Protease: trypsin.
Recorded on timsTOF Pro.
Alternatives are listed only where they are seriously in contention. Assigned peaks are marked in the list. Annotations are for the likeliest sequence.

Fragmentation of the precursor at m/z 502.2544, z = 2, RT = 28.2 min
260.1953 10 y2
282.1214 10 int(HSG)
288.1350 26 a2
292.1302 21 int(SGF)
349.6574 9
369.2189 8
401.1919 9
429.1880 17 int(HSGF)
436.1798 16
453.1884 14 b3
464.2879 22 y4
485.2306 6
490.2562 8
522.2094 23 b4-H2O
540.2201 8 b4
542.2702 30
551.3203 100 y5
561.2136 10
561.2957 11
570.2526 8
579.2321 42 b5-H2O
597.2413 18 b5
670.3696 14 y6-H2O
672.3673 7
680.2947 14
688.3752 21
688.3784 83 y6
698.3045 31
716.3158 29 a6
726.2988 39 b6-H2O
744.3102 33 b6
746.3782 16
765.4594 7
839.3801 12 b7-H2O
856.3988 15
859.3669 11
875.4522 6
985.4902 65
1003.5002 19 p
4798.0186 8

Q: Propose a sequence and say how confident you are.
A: EWHSGFLK
How sure: 99%

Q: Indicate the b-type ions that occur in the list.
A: b3, b4, b5 and b6.

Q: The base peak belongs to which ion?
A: The identity of the m/z 551.3203 peak is y5: the last 5 residues (SGFLK), charge 1+.